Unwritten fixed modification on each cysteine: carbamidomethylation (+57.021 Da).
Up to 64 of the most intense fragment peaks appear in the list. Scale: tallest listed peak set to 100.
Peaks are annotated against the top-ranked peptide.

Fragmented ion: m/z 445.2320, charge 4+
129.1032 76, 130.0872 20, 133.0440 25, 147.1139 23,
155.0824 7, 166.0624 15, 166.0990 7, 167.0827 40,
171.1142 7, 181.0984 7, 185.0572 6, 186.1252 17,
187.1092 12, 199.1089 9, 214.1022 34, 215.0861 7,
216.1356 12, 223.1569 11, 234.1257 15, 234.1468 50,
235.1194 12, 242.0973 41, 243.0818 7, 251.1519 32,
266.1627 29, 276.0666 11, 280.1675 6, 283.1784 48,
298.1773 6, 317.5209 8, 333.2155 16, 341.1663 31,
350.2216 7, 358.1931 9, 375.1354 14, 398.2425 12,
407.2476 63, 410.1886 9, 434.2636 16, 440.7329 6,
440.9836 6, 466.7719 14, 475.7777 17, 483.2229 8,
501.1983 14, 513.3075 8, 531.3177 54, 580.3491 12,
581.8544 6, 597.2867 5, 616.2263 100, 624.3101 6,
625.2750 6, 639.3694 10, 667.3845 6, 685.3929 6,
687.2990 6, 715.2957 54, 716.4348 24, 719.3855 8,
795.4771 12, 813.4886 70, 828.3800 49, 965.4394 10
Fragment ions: nothing assigned
Ranked matches: no reliable match
Observed mass: 1776.899 Da

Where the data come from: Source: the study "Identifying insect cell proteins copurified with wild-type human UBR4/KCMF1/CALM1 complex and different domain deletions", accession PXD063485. The sample comes from Trichoplusia ni. Experimental condition: strain: High Five cells; material: purified recombinant human UBR4/KCMF1/CALM1 complex with copurified insect proteins; extract: HisTrap affinity and size-exclusion purification. Protein cleavage by trypsin. Instrument: Orbitrap Exploris 480, HCD.